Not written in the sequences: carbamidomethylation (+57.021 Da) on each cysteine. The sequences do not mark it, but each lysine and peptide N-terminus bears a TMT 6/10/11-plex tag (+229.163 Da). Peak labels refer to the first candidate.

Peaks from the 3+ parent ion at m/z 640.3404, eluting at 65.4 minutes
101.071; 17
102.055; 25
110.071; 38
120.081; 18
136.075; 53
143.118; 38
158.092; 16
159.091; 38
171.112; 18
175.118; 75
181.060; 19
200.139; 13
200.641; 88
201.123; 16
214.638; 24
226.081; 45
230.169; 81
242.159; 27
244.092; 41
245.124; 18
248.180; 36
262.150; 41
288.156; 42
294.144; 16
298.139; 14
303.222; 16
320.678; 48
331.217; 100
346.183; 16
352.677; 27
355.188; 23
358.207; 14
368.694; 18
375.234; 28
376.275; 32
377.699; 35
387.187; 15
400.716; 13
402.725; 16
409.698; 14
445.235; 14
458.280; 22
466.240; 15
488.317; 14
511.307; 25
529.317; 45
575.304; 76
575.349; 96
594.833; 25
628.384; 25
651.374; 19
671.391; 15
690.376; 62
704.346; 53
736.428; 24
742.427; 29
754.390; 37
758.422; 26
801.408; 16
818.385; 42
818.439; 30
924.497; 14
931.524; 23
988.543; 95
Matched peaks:
175.12	y1
262.15	y2
375.23	y3
488.32	y4
575.35	y5
690.38	y6
818.44	y7
931.52	y8
988.54	y9
331.22	b1
575.30	b3
704.35	b4
818.39	b5
158.09	y1-NH3
245.12	y2-NH3
358.21	y3-NH3
801.41	y7-NH3
400.72	y7-H2O++
511.31	b3-CH4SO
754.39	b5-CH4SO
924.50	b7-CH4SO
303.22	a1
101.07	Q immonium
102.06	E immonium
230.17	cleaved tag
Hits:
1) TPM[Oxidation]ENIGLQDSLLSR, confident, 99%
Modifications: oxidation on M3
Elemental formula: C78[13C]4H140N21[15N]O28S
Explained intensity: 49%
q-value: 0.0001
Taxon: Mus musculus
Precursor neutral mass: 1917.999 Da
Residues the ladder does not order: P2-M3

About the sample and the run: The sample derives from Mus musculus. Recorded for this sample: material: CD4+ T cell blasts; extract: streptavidin affinity purification; mixed: p110δ-AviTag vs control pull-down, unstimulated vs TCR-stimulated. Proteins were subjected to digestion with trypsin. Mass spectrometer: Q Exactive Plus. Fragmentation method: HCD.